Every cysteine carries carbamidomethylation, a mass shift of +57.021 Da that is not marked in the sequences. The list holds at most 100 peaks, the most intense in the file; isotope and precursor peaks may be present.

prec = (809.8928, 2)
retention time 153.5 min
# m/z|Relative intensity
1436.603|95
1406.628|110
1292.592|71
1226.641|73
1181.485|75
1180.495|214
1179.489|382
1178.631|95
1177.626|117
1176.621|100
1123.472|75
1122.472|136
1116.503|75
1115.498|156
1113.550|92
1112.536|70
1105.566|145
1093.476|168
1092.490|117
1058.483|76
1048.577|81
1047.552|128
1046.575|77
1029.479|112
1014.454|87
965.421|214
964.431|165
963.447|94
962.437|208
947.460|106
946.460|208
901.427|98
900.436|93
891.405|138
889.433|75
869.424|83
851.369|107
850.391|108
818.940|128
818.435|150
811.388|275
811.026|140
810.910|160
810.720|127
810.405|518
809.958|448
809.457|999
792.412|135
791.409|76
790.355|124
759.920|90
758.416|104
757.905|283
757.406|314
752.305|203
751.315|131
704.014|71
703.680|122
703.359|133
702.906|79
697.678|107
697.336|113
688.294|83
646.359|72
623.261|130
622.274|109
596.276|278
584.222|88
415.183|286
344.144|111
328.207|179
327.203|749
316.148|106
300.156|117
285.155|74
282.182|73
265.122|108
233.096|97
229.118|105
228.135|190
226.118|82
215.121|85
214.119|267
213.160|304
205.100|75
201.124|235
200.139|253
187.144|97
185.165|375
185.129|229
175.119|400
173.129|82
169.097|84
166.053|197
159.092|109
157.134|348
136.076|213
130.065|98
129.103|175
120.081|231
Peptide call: LVNLGCATGHPSFVM[Oxidation]
Confidence in the match: almost certain
Close rivals: none close
Monoisotopic mass: 1617.7643 Da | Precursor error: +4.1 ppm | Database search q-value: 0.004 | Observed mass: 1617.771 Da | Residues the ladder does not order: L1-V2, G9-H10, P11-F13
Peak assignments:
327.203  b3
1179.489  y11
185.165  a2
213.160  b2
596.276  y5
201.124  y2-CH4SO
120.081  immonium F
1180.495  y11 13C
962.437  y9
166.053  y1
328.207  b3 13C
1115.498  y11-CH4SO
891.405  y8
1122.472  y10
790.355  y7
1406.628  y13
265.122  y2
963.447  y9 13C
869.424  b9-NH3
1116.503  y11-CH4SO 13C
1123.472  y10 13C
285.155  internal-NLG

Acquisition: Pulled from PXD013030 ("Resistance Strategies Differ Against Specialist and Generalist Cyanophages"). The sample: organism: Synechococcus; treatment: cyanophage infection. The digesting enzyme was trypsin. Acquired on Q Exactive with HCD.